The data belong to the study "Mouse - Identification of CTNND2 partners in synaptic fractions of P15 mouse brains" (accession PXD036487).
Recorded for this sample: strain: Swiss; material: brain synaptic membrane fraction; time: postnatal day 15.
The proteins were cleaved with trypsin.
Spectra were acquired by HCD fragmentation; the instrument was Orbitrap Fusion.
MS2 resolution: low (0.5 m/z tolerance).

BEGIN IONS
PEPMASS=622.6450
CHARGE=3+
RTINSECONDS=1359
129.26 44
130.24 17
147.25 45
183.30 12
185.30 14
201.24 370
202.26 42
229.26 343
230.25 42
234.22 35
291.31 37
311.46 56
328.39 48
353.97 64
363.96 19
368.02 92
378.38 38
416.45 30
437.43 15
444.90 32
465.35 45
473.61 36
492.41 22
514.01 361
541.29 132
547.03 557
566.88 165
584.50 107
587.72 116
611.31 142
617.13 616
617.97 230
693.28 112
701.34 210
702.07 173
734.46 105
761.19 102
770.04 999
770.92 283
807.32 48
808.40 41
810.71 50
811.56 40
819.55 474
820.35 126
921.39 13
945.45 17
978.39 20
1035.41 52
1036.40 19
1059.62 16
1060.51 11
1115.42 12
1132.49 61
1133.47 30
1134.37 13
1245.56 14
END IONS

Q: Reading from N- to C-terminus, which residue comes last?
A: Lysine (K).

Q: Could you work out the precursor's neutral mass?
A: The value is 1864.913 Da, the product of (m/z − 1.00728) and 3.

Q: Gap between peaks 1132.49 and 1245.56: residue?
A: Measured gap 113.07 versus residue mass 113.08: a match to leucine or isoleucine (L/I).

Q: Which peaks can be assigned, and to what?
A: {"y1": 147.25, "y2": 234.22, "y3": 291.31, "y4": 378.38, "y5": 492.41, "y7": 693.28, "y8": 807.32, "y9": 921.39, "y10": 978.39, "y11": 1035.41, "y12": 1132.49, "y12^2": 566.88, "y13": 1245.56, "y14^2": 701.34, "y15^2": 770.04, "y15^3": 514.01, "y16^2": 819.55, "y16^3": 547.03, "y17^3": 584.50, "b2": 229.26, "b4": 465.35, "b5^2": 311.46, "b6": 734.46, "b6^2": 368.02, "b7^2": 416.45, "b8^2": 444.90, "b9": 945.45, "b10": 1059.62, "b11^2": 587.72, "a2": 201.24, "y15-H2O^2 or y15-NH3^2": 761.19, "y11 iso1": 1036.40, "b10 iso1": 1060.51, "y12 iso1": 1133.47}

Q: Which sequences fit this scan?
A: DLVHRLPGGNNSNNSGSK
Assignment confidence: secure

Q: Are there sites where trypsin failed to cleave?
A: The chain stayed uncut after R5, which makes 1.

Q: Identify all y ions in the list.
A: y1, y2, y3, y4, y5, y7, y8, y9, y10, y11, y12, y13, y14, y15, y16 and y17.

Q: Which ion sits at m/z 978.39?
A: m/z 978.39 = y10; the last 10 residues (GNNSNNSGSK), charge 1+.